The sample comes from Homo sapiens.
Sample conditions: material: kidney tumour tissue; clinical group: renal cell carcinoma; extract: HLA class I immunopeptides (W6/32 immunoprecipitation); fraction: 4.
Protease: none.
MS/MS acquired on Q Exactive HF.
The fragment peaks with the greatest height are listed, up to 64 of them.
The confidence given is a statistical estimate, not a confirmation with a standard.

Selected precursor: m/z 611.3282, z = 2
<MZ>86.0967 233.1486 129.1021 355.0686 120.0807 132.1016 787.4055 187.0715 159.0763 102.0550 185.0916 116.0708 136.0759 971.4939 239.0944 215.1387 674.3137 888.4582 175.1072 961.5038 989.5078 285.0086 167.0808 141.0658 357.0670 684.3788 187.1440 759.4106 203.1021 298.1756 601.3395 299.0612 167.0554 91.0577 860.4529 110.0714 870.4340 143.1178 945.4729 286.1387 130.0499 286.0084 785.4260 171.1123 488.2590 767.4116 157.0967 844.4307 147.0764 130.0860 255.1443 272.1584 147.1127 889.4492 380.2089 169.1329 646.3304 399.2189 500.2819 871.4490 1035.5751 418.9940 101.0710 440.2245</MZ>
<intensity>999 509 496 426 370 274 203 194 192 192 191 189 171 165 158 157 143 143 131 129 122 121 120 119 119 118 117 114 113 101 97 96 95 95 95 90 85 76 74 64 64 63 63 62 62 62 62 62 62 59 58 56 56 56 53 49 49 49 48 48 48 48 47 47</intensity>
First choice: GEPRYALTTTL
Assignment confidence: 99%
Calculated mass: 1220.6401 Da
Mass error: +1.4 ppm
Intensity explained: 45%
Bonds covered: 7 of 10
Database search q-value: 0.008
Protein: MYG1 exonuclease (MYG1, Q9HB07)
Taxon: Homo sapiens
Ions assigned:
ion	m/z
y1	132.1016
y2	233.1486
y9	1035.5751
b2	187.0715
b4	440.2245
b6	674.3137
b7	787.4055
b8	888.4582
b9	989.5078
y2-18	215.1387
b8-18	870.4340
b9-18	971.4939
a2	159.0763
a6	646.3304
a7	759.4106
a9	961.5038
PRYA internal	488.2590
immonium L/I	86.0967
immonium E	102.0550
immonium Y	136.0759